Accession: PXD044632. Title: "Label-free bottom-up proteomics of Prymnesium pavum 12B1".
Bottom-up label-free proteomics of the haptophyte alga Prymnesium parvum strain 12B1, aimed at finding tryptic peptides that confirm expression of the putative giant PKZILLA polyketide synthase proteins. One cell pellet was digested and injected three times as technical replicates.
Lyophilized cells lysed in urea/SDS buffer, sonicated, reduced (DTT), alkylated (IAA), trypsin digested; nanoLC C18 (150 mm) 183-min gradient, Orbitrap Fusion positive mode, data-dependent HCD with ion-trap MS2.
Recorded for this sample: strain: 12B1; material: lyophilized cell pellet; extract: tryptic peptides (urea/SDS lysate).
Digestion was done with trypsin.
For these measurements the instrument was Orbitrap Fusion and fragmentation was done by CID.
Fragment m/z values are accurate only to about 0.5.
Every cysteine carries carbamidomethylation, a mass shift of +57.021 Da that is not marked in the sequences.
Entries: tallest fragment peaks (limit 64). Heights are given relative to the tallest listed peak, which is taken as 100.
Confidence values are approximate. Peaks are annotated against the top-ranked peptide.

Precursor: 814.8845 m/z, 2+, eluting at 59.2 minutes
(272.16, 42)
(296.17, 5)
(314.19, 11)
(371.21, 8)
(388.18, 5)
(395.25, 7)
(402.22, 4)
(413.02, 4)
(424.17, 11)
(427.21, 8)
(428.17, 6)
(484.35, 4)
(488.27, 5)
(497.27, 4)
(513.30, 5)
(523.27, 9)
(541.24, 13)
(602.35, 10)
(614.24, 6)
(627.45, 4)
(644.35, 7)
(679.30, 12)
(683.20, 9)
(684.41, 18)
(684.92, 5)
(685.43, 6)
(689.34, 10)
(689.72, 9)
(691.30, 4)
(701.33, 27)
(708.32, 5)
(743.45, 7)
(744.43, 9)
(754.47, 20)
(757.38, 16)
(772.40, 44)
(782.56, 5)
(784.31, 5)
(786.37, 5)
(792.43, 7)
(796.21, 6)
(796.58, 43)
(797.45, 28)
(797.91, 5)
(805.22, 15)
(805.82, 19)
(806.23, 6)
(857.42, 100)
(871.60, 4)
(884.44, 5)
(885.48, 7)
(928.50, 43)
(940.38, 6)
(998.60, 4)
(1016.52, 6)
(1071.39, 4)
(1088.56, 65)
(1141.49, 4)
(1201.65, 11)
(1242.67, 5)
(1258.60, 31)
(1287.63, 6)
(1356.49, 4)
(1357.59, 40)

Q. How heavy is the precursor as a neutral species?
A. 1627.754 Da, from (m/z − 1.00728) × 2.

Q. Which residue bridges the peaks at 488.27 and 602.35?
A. The observed gap, 114.08, agrees with the residue mass of asparagine (N), 114.04.

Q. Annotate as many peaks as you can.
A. 272.16 y2 or b3; 371.21 b4; 488.27 y4; 513.30 a6; 523.27 b6-H2O; 541.24 b6; 602.35 y5; 679.30 y13²⁺; 683.20 b7-H2O; 689.34 y6; 701.33 b7; 744.43 a8; 754.47 b8-H2O; 772.40 b8; 786.37 y15²⁺; 805.82 precursor-H2O²⁺; 857.42 y8; 928.50 y9; 940.38 b10; 1071.39 y10-NH3; 1088.56 y10; 1141.49 b12; 1201.65 y11; 1242.67 b13; 1258.60 y12; 1357.59 y13 or b14

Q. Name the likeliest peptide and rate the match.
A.
1) GDVVGLCAPASNTDPR [0.99]

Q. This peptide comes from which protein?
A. Cytochrome P450 (AB1Y20_010366, A0AB34IS10), residues 766 to 781.

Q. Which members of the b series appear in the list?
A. b4, b6, b7, b8, b10, b12 and b13.

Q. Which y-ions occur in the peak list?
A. y4, y5, y6, y8, y9, y10, y11, y12, y13 and y15.

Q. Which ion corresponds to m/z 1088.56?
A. At m/z 1088.56 the ion is y10, which denotes the last 10 residues (CAPASNTDPR), charge 1+.